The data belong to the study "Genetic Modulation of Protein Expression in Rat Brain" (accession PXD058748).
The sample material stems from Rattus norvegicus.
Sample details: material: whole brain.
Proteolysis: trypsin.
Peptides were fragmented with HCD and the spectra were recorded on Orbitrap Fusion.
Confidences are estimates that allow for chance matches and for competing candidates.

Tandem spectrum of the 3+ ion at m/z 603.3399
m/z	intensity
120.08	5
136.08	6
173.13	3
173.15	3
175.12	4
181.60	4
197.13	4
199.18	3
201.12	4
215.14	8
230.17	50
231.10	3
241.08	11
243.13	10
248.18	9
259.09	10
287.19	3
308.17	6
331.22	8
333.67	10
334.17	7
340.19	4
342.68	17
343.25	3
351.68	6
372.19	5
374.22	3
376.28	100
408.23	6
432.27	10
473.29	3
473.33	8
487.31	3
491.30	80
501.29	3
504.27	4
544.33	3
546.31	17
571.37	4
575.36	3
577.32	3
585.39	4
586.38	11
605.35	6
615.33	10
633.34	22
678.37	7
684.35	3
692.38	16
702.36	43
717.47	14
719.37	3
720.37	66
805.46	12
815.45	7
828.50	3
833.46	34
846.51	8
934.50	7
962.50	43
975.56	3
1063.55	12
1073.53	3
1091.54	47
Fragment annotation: 173.13 is internal-SL-CO | 201.12 is internal-SL | 215.14 is internal-LE-CO | 230.17 is whole tag | 231.10 is internal-EE-CO | 241.08 is internal-EE-H2O | 243.13 is internal-LE | 259.09 is internal-EE | 331.22 is b1 | 376.28 is y1 | 432.27 is b2 | 473.29 is y2-H2O | 491.30 is y2 | 546.31 is b3 | 586.38 is y3-H2O | 605.35 is a4 | 615.33 is b4-H2O | 633.34 is b4 | 692.38 is a5 | 702.36 is b5-H2O | 717.47 is y4 | 720.37 is b5 | 805.46 is a6 | 815.45 is b6-H2O | 828.50 is y5-H2O | 833.46 is b6 | 846.51 is y5 | 934.50 is a7 | 962.50 is b7 | 975.56 is y6 | 1063.55 is a8 | 1073.53 is b8-H2O | 1091.54 is b8
Ranking: {"(+229.16)-TTNSSLEEIIDK(+229.16)": 0.99}
Modifications: a TMT 6/10/11-plex tag on the N-terminus and a TMT 6/10/11-plex tag on K12
Precursor mass error: -0.1 ppm
Intensity explained: 81%
Bond coverage: 10 of 11
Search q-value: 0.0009
Source protein: Vacuolar protein sorting 13 homolog C (Vps13c, A0A8I5ZMR7)
Protein positions: 709-720
Taxon: Rattus norvegicus
Neutral mass: 1806.998 Da